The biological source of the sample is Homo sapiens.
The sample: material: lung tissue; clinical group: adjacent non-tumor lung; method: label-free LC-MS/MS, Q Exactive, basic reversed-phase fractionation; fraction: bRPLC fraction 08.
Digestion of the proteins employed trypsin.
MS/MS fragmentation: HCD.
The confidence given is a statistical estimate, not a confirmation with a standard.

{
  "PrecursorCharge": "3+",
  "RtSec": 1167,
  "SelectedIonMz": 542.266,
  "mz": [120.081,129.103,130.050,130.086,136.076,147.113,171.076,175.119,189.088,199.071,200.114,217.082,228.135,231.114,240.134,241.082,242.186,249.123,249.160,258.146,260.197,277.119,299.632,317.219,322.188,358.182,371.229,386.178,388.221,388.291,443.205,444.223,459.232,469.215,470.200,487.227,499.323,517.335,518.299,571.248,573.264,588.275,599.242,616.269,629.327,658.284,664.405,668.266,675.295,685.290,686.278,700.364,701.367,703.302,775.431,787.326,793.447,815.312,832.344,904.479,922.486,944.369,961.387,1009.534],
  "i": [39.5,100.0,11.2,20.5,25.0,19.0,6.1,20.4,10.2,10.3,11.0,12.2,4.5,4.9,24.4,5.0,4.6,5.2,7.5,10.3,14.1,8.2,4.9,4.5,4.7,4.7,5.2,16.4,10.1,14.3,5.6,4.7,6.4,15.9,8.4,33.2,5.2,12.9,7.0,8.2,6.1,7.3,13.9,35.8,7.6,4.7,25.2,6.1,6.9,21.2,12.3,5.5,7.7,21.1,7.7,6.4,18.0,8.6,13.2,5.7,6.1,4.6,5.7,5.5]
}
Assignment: [Carbamyl]-RGETESEEFEKLK, probability 0.99
Modified residues: carbamylation on the N-terminus | Elemental formula: C68H109N19O27 | Bonds covered: 11 of 12 | Protein: Caldesmon (CALD1, Q05682) | Position in protein: 543-555 | Taxon: Homo sapiens | Precursor neutral mass: 1623.776 Da | Order not fixed by the main ion series: G2-E3
Peak annotations:
120.081 F immonium
129.103 y(1)-H2O
130.086 y(1)-NH3
147.113 y(1)
189.088 internal ES-CO
199.071 internal ES-H2O
200.114 b(1)
217.082 internal ES
240.134 internal EK-H2O
242.186 y(2)-H2O
249.123 internal EF-CO
258.146 internal EK
260.197 y(2)
277.119 internal EF
299.632 b(5)-H2O 2+
358.182 a(3)
371.229 internal EKL
386.178 b(3)
388.221 y(6)-H2O 2+
388.291 y(3)
459.232 a(4)
469.215 b(4)-H2O
470.200 b(4)-NH3
487.227 b(4)
499.323 y(4)-H2O
517.335 y(4)
518.299 internal FEKL
588.275 a(5)
599.242 b(5)-NH3
616.269 b(5)
664.405 y(5)
685.290 b(6)-H2O
686.278 b(6)-NH3
703.302 b(6)
775.431 y(6)-H2O
793.447 y(6)
815.312 b(7)-NH3
832.344 b(7)
904.479 y(7)-H2O
922.486 y(7)
944.369 b(8)-NH3
961.387 b(8)